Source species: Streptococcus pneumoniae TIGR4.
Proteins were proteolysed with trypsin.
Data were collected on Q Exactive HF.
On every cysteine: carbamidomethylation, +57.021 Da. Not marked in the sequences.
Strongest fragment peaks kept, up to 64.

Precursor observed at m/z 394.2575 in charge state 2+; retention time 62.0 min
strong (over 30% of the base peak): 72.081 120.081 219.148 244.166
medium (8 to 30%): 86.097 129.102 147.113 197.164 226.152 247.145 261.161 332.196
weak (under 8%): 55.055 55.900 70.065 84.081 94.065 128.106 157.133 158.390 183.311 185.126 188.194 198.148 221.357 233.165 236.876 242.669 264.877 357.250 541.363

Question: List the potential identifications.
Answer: VFLAIPK, 90%

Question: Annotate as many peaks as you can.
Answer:
70.065 → imm P
72.081 → imm V
84.081 → imm K-NH3
86.097 → imm L/I
120.081 → imm F
129.102 → y1-H2O
147.113 → y1
219.148 → a2
233.165 → FL-CO internal
244.166 → y2
247.145 → b2
261.161 → FL internal
332.196 → FLA internal
357.250 → y3

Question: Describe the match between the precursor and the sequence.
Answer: The mass error is +0.1 ppm, as the calculated m/z is 394.2575.

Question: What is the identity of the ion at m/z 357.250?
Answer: At m/z 357.250 the ion is y3, which denotes the last 3 residues (IPK), charge 1+.